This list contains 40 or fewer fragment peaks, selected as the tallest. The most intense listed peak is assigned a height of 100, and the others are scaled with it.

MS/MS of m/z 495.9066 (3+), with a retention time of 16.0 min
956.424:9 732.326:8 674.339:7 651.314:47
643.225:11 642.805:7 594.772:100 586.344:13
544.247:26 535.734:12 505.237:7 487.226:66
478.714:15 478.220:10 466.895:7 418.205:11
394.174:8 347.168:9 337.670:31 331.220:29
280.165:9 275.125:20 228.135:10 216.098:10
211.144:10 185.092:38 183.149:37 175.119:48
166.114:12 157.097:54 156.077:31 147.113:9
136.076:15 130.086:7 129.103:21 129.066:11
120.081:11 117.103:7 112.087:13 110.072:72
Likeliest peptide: SPITNPSDNNDRR - 99%
Modifications: none; Formula: C58H96N22O24; Calculated mass: 1484.6968 Da; Error: +0.8 ppm; Cleavages seen: 8 of 12; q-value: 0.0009
Fragment ions: 112.087 Imm-R-NH3; 157.097 a2; 166.114 y2^2+; 175.119 y1; 183.149 internal PI-CO; 185.092 b2; 211.144 internal PI; 216.098 internal TN; 280.165 b3-H2O; 331.220 y2; 337.670 y5^2+; 466.895 y12^3+; 478.220 y8-H2O^2+; 478.714 y8-NH3^2+; 487.226 y8^2+; 535.734 y9-NH3^2+; 544.247 y9^2+; 594.772 y10^2+; 642.805 y11-NH3^2+; 651.314 y11^2+; 674.339 y5; 956.424 y8-NH3

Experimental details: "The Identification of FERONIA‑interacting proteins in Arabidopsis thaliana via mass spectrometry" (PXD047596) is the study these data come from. The specimen is from Arabidopsis thaliana. Digestion of the proteins employed trypsin. Fragmentation was carried out by HCD, with Q Exactive HF-X as the instrument.